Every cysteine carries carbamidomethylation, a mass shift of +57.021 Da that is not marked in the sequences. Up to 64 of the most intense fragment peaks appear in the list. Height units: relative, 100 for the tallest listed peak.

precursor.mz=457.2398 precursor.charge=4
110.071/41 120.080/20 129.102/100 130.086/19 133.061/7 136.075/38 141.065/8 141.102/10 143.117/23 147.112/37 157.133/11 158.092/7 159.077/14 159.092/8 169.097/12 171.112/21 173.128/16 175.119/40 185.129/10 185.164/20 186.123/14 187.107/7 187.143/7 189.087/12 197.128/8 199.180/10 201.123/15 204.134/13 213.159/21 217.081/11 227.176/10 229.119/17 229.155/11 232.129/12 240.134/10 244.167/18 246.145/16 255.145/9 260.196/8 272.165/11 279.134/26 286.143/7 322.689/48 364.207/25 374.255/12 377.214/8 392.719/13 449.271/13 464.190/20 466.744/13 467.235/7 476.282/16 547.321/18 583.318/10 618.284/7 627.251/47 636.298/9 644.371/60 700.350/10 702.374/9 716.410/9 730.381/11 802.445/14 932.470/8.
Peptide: KVHEETGISENDIAKR
How sure: probable
Modifications: none | Calculated monoisotopic mass: 1824.9330 Da | Precursor mass error: -1.6 ppm | Explained intensity: 13% | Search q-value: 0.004 | Observed mass: 1824.930 Da
Matched peaks: 110.07 is immonium H, 158.09 is y1-NH3, 175.12 is y1, 244.17 is y4^2+, 374.26 is y3, 466.74 is y8^2+, 716.41 is y6, 932.47 is y8

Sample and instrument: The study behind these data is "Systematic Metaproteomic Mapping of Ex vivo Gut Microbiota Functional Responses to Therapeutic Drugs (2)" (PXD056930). Experimental condition: organism: human gut metagenome; material: feces (ex vivo cultured gut microbiota). Protein cleavage by trypsin. These are HCD spectra acquired on Orbitrap Exploris 480.